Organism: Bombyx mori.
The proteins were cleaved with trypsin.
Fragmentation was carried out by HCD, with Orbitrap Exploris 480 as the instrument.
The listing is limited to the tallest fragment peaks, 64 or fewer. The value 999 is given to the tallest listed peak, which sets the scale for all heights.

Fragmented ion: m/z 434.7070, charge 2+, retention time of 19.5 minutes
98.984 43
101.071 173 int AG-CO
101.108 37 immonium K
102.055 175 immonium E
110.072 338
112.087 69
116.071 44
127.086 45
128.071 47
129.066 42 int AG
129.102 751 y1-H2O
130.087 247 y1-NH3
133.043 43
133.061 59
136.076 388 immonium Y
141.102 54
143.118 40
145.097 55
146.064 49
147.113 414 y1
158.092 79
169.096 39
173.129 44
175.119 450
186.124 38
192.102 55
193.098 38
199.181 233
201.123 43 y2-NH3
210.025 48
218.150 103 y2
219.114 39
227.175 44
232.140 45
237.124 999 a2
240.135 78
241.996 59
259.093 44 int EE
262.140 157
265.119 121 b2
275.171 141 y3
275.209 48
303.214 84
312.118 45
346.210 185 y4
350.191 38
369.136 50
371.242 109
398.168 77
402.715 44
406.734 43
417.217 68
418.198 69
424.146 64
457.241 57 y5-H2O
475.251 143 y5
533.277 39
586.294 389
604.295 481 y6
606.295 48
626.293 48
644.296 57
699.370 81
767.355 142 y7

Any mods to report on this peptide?
No modification to report.

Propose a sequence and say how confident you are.
  TYEEAGAK (confidence 99%)